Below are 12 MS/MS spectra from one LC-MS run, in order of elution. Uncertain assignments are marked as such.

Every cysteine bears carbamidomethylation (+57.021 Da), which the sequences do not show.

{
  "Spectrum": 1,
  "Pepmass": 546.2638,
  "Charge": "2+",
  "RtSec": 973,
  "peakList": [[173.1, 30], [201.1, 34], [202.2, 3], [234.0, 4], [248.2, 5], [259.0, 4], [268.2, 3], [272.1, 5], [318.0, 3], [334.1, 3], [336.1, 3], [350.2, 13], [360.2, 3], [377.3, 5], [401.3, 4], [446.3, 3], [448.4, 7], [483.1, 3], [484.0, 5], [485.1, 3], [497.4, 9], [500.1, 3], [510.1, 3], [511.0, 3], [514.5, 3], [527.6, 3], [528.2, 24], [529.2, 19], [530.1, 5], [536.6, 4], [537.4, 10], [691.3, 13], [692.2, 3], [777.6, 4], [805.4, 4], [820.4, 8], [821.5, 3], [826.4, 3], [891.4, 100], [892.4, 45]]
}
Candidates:
#1 TVAENEAETK (0.99)
Precursor error: -1.1 ppm
Protein's organism: Homo sapiens
Peptide ends: one end was not made by the enzyme
Residues whose order the peaks leave open: T1-V2, N5-E6, T9-K10
Ion assignments: 173.1 is a2+, 201.1 is b2+, 248.2 is y2+, 272.1 is b3+, 360.2 is y3-NH3+, 377.3 is y3+, 401.3 is b4+, 446.3 is y8++, 448.4 is y4+, 497.4 is b5-H2O+, 537.4 is prec-H2O++, 691.3 is y6+, 692.2 is y6+ 13C, 820.4 is y7+, 821.5 is y7+ 13C, 826.4 is b8-H2O+, 891.4 is y8+, 892.4 is y8+ 13C

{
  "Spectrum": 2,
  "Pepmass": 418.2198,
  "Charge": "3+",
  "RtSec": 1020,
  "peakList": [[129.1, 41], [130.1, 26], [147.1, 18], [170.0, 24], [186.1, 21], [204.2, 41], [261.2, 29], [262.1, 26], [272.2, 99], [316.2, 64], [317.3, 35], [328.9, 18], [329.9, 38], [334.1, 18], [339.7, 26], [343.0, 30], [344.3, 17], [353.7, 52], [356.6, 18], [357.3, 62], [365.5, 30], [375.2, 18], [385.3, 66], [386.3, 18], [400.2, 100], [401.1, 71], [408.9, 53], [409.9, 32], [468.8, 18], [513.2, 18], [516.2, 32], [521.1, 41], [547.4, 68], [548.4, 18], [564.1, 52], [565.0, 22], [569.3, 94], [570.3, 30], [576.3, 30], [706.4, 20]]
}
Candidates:
#1 RAEPDHMVLGK (0.99)
Precursor error: -1.5 ppm
Protein's organism: Homo sapiens
Peptide ends: one end was not made by the enzyme
Residues whose order the peaks leave open: R1-A2, M7-V8
Ion assignments: 129.1 is a1+ or y1-H2O+, 147.1 is y1+, 186.1 is y2-H2O+, 204.2 is y2+, 317.3 is y3+, 343.0 is y6++, 353.7 is b6++, 357.3 is b3+, 400.2 is y7++, 468.8 is b8++, 513.2 is y9++, 547.4 is y5+, 548.4 is y5+ 13C, 569.3 is b5+, 570.3 is b5+ 13C, 706.4 is b6+

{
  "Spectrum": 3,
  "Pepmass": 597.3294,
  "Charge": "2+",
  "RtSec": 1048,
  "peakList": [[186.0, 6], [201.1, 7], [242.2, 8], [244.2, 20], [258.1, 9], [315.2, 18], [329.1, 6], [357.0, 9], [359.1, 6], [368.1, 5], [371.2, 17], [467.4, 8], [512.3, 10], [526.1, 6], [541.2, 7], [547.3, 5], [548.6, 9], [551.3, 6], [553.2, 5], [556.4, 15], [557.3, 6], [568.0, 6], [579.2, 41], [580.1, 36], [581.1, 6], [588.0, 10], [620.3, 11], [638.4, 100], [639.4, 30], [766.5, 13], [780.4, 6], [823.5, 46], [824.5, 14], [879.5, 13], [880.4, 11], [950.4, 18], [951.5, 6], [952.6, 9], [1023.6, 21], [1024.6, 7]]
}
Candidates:
#1 AVAEGKPPEAPK (0.99)
Precursor error: -0.8 ppm
Protein's organism: Homo sapiens
Peptide ends: one end was not made by the enzyme
Residues whose order the peaks leave open: A1-V2, P8-E9, P11-K12
Ion assignments: 242.2 is b3+, 244.2 is y2+, 315.2 is y3+, 371.2 is b4+, 512.3 is y10++, 541.2 is y5+, 556.4 is b6+, 557.3 is b6+ 13C, 620.3 is y6-H2O+, 638.4 is y6+, 639.4 is y6+ 13C, 766.5 is y7+, 823.5 is y8+, 824.5 is y8+ 13C, 879.5 is b9+, 950.4 is b10+, 951.5 is b10+ 13C, 952.6 is y9+, 1023.6 is y10+, 1024.6 is y10+ 13C

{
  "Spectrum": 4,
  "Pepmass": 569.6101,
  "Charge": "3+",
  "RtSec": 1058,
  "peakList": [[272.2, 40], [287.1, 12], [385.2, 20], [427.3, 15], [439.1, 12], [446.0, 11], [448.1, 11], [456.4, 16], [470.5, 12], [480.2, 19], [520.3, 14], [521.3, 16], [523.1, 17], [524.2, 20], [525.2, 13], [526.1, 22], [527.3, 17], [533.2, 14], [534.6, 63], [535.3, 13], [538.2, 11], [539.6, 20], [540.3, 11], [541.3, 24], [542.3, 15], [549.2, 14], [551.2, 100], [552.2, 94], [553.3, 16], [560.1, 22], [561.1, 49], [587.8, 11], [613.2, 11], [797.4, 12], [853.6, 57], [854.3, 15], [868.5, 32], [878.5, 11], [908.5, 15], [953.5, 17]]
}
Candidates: not identified

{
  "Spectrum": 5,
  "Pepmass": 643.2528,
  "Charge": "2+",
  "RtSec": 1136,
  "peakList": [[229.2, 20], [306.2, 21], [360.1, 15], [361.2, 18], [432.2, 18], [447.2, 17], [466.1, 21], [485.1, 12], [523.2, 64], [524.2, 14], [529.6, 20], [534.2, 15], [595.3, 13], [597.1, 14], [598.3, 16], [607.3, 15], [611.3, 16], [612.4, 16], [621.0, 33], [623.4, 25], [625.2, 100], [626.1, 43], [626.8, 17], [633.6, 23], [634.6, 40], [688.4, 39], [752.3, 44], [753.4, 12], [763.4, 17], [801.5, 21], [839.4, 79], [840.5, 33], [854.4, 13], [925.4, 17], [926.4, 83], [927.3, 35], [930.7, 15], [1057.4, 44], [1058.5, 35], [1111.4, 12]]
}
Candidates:
#1 IDMSSNN[Deamidated]GCMR (0.90)
#2 IDMSSN[Deamidated]NGCMR (0.05)
Precursor error: +1.1 ppm
Protein's organism: Homo sapiens
Residues whose order the peaks leave open: I1-D2, N6-N7
Ion assignments, taking the likeliest candidate: 229.2 is b2+, 306.2 is y2+, 360.1 is b3+, 447.2 is b4+, 466.1 is y3+, 523.2 is y4+, 524.2 is y4+ 13C, 534.2 is b5+, 634.6 is prec-H2O++, 752.3 is y6+, 753.4 is y6+ 13C, 763.4 is b7+, 839.4 is y7+, 840.5 is y7+ 13C, 926.4 is y8+, 927.3 is y8+ 13C, 1057.4 is y9+, 1058.5 is y9+ 13C, 1111.4 is b10+

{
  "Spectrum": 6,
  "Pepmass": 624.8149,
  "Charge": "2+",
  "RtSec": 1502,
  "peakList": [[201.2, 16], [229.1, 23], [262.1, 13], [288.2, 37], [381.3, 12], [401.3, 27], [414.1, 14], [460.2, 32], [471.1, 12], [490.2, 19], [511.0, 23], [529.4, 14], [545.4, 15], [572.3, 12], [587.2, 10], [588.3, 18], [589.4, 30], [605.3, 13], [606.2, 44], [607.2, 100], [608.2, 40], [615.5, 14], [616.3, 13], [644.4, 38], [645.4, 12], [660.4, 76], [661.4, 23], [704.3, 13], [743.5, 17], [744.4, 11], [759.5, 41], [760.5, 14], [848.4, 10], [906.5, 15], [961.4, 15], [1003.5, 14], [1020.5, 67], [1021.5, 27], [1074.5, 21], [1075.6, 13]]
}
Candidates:
#1 VENM[Dioxidation]VDQLLR (0.90)
Precursor error: -2.2 ppm
Protein's organism: Homo sapiens
Residues whose order the peaks leave open: V1-E2
Ion assignments: 201.2 is a2+, 229.1 is b2+, 288.2 is y2+, 401.3 is y3+, 511.0 is y8++, 529.4 is y4+, 587.2 is b5-H2O+, 588.3 is b5-NH3+, 605.3 is b5+, 644.4 is y5+, 645.4 is y5+ 13C, 743.5 is y6+, 744.4 is y6+ 13C, 848.4 is b7+, 906.5 is y7+, 961.4 is b8+, 1003.5 is y8-NH3+, 1020.5 is y8+, 1021.5 is y8+ 13C, 1074.5 is b9+, 1075.6 is b9+ 13C

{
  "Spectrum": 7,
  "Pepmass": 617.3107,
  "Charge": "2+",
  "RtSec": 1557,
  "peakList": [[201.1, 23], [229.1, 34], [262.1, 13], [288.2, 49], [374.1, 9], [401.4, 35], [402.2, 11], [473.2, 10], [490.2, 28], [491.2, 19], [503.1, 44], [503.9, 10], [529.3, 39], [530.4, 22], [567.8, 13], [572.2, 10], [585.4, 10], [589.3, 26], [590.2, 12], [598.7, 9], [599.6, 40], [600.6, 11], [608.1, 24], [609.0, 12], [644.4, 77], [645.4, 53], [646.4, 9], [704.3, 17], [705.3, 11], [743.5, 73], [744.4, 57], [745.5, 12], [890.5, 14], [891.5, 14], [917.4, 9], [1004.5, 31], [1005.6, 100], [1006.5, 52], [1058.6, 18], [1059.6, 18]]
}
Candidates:
#1 VEN[Deamidated]M[Oxidation]VDQLLR (0.70)
#2 VENM[Oxidation]VDQ[Deamidated]LLR (0.25)
Protein's organism: Homo sapiens
Ion assignments, taking the likeliest candidate: 201.1 is a2+, 229.1 is b2+, 288.2 is y2+, 401.4 is y3+, 402.2 is y3+ 13C, 473.2 is b4-H2O+, 491.2 is b4+, 503.1 is y8++, 529.3 is y4+, 567.8 is y9++, 572.2 is b5-H2O+, 608.1 is prec-H2O++, 644.4 is y5+, 705.3 is b6+, 743.5 is y6+, 890.5 is y7+, 1005.6 is y8+, 1006.5 is y8+ 13C, 1059.6 is b9+

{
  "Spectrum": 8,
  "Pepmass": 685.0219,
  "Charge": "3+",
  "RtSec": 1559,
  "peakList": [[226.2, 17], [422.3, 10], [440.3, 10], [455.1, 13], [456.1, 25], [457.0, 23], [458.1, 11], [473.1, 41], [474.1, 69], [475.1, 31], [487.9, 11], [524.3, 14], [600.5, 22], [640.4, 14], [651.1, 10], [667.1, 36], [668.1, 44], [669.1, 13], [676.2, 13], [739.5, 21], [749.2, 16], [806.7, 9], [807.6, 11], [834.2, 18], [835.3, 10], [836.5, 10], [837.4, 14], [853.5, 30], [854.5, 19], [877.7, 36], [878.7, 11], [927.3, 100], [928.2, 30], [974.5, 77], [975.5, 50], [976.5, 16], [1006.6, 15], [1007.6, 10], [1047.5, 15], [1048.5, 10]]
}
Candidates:
#1 TVVSGLVNHVPLEQM[Dioxidation]QNR (0.35)
#2 something unlisted (0.65)
Ion assignments: 524.3 is y8++, 749.2 is y12++, 834.2 is y14++, 837.4 is y6+, 877.7 is y15++, 927.3 is y16++, 1006.6 is b10+, 1007.6 is b10+ 13C, 1047.5 is y8+, 1048.5 is y8+ 13C

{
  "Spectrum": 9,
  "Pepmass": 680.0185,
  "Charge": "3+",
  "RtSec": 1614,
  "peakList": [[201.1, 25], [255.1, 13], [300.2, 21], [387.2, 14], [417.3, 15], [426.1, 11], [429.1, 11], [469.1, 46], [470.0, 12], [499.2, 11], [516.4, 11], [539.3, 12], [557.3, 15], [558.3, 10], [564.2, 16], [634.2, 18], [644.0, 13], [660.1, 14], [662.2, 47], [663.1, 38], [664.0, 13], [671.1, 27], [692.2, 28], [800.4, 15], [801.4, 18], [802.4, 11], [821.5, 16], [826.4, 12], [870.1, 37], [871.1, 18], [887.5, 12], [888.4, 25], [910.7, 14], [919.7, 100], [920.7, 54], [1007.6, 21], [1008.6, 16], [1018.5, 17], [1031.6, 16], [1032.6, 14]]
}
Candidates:
#1 TVVSGLVN[Deamidated]HVPLEQM[Oxidation]QNR (0.95)
Precursor error: +1.2 ppm
Protein's organism: Homo sapiens
Residues whose order the peaks leave open: T1-V2, G5-L6, V7-N8, H9-V10, P11-L12, E13-Q14, Q16-R18
Ion assignments: 201.1 is b2+, 300.2 is b3+, 387.2 is b4+, 417.3 is y3+, 516.4 is y8++, 539.3 is b6-H2O+, 557.3 is b6+, 564.2 is y4+, 634.2 is y10++, 692.2 is y5+ or y11++, 821.5 is y6+, 826.4 is y14++, 870.1 is y15++, 910.7 is y16-H2O++, 919.7 is y16++, 1007.6 is b10+, 1008.6 is b10+ 13C, 1031.6 is y8+

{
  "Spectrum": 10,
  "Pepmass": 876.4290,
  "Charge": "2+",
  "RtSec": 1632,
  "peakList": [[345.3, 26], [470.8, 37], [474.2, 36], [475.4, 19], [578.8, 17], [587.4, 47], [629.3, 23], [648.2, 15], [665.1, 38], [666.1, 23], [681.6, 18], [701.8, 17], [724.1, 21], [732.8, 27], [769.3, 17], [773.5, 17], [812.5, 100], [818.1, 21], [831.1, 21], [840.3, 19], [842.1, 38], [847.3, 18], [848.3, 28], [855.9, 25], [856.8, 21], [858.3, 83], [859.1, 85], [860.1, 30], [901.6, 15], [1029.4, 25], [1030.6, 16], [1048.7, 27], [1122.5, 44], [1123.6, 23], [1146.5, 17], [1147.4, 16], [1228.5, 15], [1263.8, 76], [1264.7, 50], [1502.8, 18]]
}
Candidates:
#1 TESAVSQ[Deamidated]M[Oxidation]QSVIELGR (0.75)
#2 something unlisted (0.25)
Ion assignments: 345.3 is y3+, 474.2 is y4+, 587.4 is y5+, 773.5 is y7+, 901.6 is y8+, 1048.7 is y9+, 1264.7 is y11+, 1502.8 is b14-H2O+

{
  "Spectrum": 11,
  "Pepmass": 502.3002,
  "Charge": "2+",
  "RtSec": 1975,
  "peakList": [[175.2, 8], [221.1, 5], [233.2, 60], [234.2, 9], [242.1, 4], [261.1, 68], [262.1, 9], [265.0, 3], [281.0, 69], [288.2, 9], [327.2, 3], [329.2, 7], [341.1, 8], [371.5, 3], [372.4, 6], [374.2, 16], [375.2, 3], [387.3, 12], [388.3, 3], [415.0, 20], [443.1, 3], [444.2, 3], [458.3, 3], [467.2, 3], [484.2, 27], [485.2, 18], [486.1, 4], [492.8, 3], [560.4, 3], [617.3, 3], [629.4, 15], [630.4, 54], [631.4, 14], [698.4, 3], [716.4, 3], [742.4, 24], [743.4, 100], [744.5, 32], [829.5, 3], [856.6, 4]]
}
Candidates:
#1 FLIQ[Deamidated]NVLR (0.55)
#2 FLIQN[Deamidated]VLR (0.45)
Protein's organism: Homo sapiens
Ion assignments, taking the likeliest candidate: 175.2 is y1+, 233.2 is a2+, 261.1 is b2+, 288.2 is y2+, 372.4 is y6++, 374.2 is b3+, 375.2 is b3+ 13C, 387.3 is y3+, 388.3 is y3+ 13C, 484.2 is y4-NH3+, 617.3 is b5+, 630.4 is y5+, 631.4 is y5+ 13C, 698.4 is b6-H2O+, 716.4 is b6+, 743.4 is y6+, 744.5 is y6+ 13C, 829.5 is b7+, 856.6 is y7+

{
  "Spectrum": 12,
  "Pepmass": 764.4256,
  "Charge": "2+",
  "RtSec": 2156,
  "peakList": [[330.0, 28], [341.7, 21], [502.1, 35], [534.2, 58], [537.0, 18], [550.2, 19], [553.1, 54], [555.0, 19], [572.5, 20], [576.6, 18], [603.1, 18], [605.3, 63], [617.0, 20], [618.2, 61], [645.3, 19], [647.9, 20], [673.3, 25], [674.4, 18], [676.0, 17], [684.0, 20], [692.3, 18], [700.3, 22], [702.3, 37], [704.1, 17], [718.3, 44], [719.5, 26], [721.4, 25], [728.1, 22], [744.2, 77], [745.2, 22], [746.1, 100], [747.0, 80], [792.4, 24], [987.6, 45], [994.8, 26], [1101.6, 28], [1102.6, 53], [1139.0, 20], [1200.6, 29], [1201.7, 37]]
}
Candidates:
#1 NVIVN[Deamidated]GLVLASDGQK (0.65)
#2 something unlisted (0.35)
Ion assignments: 534.2 is y5+, 605.3 is y6+, 700.3 is y7-H2O+, 718.3 is y7+, 719.5 is y7+ 13C, 792.4 is b8-H2O+, 987.6 is y10+, 1102.6 is y11+, 1201.7 is y12+

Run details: Source species: Homo sapiens. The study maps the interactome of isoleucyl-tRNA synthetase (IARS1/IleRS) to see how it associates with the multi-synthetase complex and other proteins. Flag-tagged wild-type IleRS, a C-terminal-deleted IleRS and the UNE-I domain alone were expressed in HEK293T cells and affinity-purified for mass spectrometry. Experimental condition: strain: HEK293T; material: cells (anti-Flag affinity purification eluate); treatment: bait: Flag-tagged IARS1 construct; extract: anti-Flag immunoprecipitation, in-gel trypsin digest. The enzyme used for digestion was trypsin. The peptides were measured on Orbitrap Fusion Lumos. MS2 resolution: low (0.5 m/z tolerance).